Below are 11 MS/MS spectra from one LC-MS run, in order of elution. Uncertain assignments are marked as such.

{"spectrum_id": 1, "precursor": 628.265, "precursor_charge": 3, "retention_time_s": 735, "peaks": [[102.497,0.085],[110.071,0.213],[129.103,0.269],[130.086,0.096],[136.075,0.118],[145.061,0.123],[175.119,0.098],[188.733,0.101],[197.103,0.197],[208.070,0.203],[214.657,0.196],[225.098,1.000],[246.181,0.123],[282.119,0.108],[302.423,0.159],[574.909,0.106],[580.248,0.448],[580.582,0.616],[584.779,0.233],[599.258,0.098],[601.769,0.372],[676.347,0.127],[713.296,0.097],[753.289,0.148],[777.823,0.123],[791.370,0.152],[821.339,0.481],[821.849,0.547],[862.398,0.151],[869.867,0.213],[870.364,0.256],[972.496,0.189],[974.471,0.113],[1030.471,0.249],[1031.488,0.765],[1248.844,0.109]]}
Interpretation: GSPSEC[Carbamidomethyl]HEHADC[Carbamidomethyl]VLER [confident]
Chemical formula: C74H115N25O29S2; Explained intensity: 34%; Bond coverage: 7 of 15; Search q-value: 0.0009; From protein: Cartilage oligomeric matrix protein (COMP, P49747)
Fragment annotation: 175.119 (y1+); 676.347 (y5+); 791.370 (y6+); 713.296 (y11++); 777.823 (y12++); 821.339 (y13++); 869.867 (y14++); 580.248 (y14+++); 145.061 (b2+); 110.071 (immonium H); 580.582 (y14+++ iso1); 870.364 (y14++ iso1)

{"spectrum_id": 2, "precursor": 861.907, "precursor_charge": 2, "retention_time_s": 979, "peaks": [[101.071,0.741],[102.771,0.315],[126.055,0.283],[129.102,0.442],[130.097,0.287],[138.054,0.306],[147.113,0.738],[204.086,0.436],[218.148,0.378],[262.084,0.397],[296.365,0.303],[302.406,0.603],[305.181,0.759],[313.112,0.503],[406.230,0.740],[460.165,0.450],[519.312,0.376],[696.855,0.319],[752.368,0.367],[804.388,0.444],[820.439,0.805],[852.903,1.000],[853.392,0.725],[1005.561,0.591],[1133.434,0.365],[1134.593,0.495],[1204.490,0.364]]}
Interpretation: DSQEEEK[Carbamidomethyl]TEALTSAK [leaning]
Fragment annotation: 147.113 (y1+); 218.148 (y2+); 305.181 (y3+); 406.230 (y4+); 519.312 (y5+); 820.439 (y8+); 1005.561 (y9+); 1134.593 (y10+); 696.855 (y12++); 804.388 (y14++); 460.165 (b4+); 1204.490 (b10+); 129.102 (y1-H2O+); 752.368 (y13-NH3++); 313.112 (b3-H2O+); 852.903 (prec-H2O++); 853.392 (prec-NH3++); 101.071 (immonium Q)

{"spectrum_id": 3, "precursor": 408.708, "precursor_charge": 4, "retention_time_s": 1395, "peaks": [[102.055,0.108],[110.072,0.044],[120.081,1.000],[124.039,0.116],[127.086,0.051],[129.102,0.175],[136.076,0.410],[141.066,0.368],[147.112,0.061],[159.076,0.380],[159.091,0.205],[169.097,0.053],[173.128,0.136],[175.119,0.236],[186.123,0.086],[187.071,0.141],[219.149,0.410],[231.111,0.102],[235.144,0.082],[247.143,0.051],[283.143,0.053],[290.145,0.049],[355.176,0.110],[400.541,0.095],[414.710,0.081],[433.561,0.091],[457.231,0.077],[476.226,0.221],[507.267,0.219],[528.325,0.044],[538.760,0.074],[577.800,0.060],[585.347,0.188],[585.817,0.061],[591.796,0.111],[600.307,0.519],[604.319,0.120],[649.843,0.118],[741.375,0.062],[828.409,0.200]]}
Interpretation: GEFVWK[Carbamidomethyl]SHKWDR [fairly confident]
Chemical formula: C76H106N22O19; Explained intensity: 66%; Bond coverage: 10 of 11; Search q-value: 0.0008; From protein: Hemopexin (HPX, P02790)
Fragment annotation: 175.119 (y1+); 290.145 (y2+); 476.226 (y3+); 604.319 (y4+); 741.375 (y5+); 828.409 (y6+); 414.710 (y6++); 507.267 (y7++); 600.307 (y8++); 400.541 (y8+++); 649.843 (y9++); 433.561 (y9+++); 187.071 (b2+); 591.796 (y8-NH3++); 159.076 (a2+); 219.149 (FV-CO internal); 247.143 (FV internal); 102.055 (immonium E); 110.072 (immonium H); 120.081 (immonium F); 159.091 (immonium W)

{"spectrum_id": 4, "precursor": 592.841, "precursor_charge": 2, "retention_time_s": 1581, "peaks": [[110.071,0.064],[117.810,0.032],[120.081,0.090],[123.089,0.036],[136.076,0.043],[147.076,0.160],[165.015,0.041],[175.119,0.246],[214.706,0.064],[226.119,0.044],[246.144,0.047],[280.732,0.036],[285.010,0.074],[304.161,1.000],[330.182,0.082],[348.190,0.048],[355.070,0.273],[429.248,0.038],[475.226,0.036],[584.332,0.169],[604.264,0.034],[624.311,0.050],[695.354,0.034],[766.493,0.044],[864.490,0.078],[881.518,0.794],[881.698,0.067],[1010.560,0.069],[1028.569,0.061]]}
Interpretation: RLVNIAVDER [leaning]
Fragment annotation: 175.119 (y1+); 304.161 (y2+); 1028.569 (y9+); 766.493 (b7+); 881.518 (b8+); 1010.560 (b9+); 864.490 (b8-NH3+); 584.332 (prec-NH3++)

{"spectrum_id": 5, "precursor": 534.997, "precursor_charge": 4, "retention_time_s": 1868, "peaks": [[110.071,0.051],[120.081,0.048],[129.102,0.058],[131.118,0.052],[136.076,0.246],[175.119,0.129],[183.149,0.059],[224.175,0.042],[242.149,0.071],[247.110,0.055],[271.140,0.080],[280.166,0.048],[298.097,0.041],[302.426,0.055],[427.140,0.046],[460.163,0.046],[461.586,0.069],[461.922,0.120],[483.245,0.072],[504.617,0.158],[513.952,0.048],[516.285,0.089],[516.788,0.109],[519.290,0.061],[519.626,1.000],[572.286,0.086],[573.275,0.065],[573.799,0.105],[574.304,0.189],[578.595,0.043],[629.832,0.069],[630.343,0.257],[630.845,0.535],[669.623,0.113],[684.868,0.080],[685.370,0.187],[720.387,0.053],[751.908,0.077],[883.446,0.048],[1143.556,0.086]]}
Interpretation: IQYYC[Carbamidomethyl]HEPYYK[Carbamidomethyl]MQTR [doubtful] / IQYYC[Carbamidomethyl]HEPYYKM[Carbamidomethyl]QTR [doubtful]
Localization is not certain.
Fragment annotation for the leading candidate: 175.119 (y1+); 720.387 (y5+); 883.446 (y6+); 1143.556 (y8+); 572.286 (y8++); 242.149 (b2+); 578.595 (b12+++); 110.071 (immonium H); 136.076 (immonium Y)

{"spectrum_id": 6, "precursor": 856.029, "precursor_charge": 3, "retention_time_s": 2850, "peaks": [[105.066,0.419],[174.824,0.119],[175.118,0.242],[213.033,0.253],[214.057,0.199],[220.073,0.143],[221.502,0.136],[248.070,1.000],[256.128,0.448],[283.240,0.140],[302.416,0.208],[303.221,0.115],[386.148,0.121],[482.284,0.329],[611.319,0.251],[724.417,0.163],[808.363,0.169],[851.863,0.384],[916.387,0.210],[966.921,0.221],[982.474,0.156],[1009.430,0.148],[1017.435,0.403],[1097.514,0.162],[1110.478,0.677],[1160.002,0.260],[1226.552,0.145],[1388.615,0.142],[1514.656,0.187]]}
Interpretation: SC[Carbamidomethyl]VGETTESTQC[Carbamidomethyl]EDEELEH[Carbamidomethyl]LR [leaning]
Fragment annotation: 175.118 (y1+); 482.284 (y3+); 611.319 (y4+); 724.417 (y5+); 1097.514 (y8+); 1226.552 (y9+); 1514.656 (y11+); 808.363 (y12++); 851.863 (y13++); 916.387 (y14++); 966.921 (y15++); 1017.435 (y16++); 1110.478 (y18++); 1160.002 (y19++); 248.070 (b2+); 386.148 (b4-H2O+); 220.073 (a2+)

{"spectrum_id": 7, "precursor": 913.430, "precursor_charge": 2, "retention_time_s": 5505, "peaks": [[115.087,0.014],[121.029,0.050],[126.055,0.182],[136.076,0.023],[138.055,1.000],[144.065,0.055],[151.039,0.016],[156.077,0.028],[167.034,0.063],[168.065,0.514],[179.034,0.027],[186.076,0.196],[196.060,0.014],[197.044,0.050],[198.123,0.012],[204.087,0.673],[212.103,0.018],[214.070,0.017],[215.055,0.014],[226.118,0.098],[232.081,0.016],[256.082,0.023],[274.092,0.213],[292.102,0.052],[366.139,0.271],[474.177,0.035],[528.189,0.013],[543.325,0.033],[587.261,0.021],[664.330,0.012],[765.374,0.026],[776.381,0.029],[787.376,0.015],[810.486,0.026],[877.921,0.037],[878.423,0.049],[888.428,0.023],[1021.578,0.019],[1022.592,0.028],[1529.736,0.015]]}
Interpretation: VFMPEVTPDM[Oxidation]DYLPR [doubtful] / VFM[Oxidation]PEVTPDMDYLPR [doubtful]
Localization is not certain.
Fragment annotation for the leading candidate: 136.076 (immonium Y)

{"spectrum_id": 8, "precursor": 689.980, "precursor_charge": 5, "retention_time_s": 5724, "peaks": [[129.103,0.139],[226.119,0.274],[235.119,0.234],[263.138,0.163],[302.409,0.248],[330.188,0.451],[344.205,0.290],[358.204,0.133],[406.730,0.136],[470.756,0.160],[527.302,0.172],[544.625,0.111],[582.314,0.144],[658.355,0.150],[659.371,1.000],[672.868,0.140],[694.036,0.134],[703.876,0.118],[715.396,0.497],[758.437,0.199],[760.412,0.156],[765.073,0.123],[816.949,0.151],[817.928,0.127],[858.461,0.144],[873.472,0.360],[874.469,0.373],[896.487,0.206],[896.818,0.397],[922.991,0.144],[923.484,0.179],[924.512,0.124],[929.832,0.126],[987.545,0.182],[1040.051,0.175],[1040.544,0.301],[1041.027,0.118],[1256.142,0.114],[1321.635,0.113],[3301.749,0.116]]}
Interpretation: KKTDELPQLVTLPHPN[Deamidated]LHGPEILDVPSTVQK selected as M+1 [fairly confident]
Chemical formula: C155H254N40O48; Explained intensity: 69%; Bond coverage: 14 of 30; From protein: Fibronectin (FN1, P02751)
Fragment annotation: 659.371 (y6+); 330.188 (y6++); 758.437 (y7+); 873.472 (y8+); 760.412 (y14++); 816.949 (y15++); 874.469 (y16++); 922.991 (y17++); 1040.051 (y19++); 765.073 (y21+++); 129.103 (b2++); 715.396 (b6+); 358.204 (b6++); 406.730 (b7++); 470.756 (b8++); 527.302 (b9++); 896.487 (b24+++); 923.484 (b8-NH3+); 226.119 (PQ internal); 235.119 (PH internal); 896.818 (b24+++ iso1); 1040.544 (y19++ iso1)

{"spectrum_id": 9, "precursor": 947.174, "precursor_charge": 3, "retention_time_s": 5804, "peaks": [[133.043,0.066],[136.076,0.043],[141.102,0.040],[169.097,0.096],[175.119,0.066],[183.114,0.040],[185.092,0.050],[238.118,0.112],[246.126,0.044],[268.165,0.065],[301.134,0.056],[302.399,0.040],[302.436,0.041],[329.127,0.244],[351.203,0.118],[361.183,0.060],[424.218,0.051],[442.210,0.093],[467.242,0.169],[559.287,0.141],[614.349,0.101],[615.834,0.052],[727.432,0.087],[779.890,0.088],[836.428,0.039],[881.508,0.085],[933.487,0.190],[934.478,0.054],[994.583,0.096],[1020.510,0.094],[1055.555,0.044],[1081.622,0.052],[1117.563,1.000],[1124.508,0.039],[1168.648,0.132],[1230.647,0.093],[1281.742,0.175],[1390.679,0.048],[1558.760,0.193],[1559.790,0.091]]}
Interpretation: LSSPAVITDK[Carbamidomethyl]VIPAC[Carbamidomethyl]LPSPNYVVADR [doubtful] / [Carbamidomethyl]-LSSPAVITDKVIPAC[Carbamidomethyl]LPSPNYVVADR [doubtful]
Localization is not certain.
Fragment annotation for the leading candidate: 175.119 (y1+); 361.183 (y3+); 836.428 (y7+); 933.487 (y8+); 467.242 (y8++); 1020.510 (y9+); 1117.563 (y10+); 559.287 (y10++); 1230.647 (y11+); 615.834 (y11++); 1390.679 (y12+); 1558.760 (y14+); 779.890 (y14++); 1168.648 (b11+); 1281.742 (b12+); 183.114 (b2-H2O+); 141.102 (PA-CO internal); 169.097 (PA internal); 185.092 (SP internal); 268.165 (PAV internal); 329.127 (PAC[Carbamidomethyl] internal); 442.210 (IPAC[Carbamidomethyl] internal); 133.043 (immonium C(cam)); 136.076 (immonium Y)

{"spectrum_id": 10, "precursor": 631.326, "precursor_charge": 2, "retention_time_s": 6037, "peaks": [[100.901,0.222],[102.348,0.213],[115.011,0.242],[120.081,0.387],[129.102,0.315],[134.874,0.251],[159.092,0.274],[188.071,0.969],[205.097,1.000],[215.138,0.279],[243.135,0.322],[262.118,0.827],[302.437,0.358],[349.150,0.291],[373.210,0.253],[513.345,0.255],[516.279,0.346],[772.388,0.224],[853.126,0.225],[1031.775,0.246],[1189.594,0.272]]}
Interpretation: ELLSQGATLSGW [fairly confident]
Chemical formula: C56H88N14O19; Explained intensity: 42%; Bond coverage: 4 of 11; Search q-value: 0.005; From protein: Ficolin-3 (FCN3, O75636)
Fragment annotation: 205.097 (y1+); 262.118 (y2+); 349.150 (y3+); 243.135 (b2+); 215.138 (a2+); 373.210 (ATLS internal); 159.092 (immonium W)

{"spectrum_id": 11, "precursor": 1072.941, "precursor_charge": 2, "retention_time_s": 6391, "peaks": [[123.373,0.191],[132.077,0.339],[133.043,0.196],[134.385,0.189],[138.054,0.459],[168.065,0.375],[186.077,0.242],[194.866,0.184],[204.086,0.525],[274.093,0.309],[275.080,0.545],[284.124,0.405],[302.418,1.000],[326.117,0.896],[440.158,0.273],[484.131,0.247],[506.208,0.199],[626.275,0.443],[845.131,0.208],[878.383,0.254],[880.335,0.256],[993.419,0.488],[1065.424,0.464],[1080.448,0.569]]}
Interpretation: DPALC[Carbamidomethyl]C[Carbamidomethyl]YLSPGDEQVNC[Carbamidomethyl]F [fairly confident]
Chemical formula: C90H133N23O32S3; Explained intensity: 46%; Bond coverage: 6 of 17; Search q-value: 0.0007; From protein: Extracellular matrix protein 1 (ECM1, Q16610)
Fragment annotation: 326.117 (y2+); 440.158 (y3+); 1065.424 (y9+); 284.124 (b3+); 880.335 (b7+); 993.419 (b8+); 1080.448 (b9+); 484.131 (C[Carbamidomethyl]C[Carbamidomethyl]Y internal); 626.275 (PGDEQV internal); 133.043 (immonium C(cam))

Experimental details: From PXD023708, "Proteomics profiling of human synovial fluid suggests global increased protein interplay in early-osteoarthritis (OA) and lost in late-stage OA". The sample originates from Homo sapiens. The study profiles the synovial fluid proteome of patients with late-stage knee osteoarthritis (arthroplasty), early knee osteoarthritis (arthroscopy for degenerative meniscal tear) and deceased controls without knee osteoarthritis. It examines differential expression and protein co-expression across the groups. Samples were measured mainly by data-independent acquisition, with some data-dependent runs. Experimental condition: material: synovial fluid; clinical group: knee osteoarthritis. The proteins were cleaved with trypsin. These are HCD spectra acquired on Q Exactive HF-X.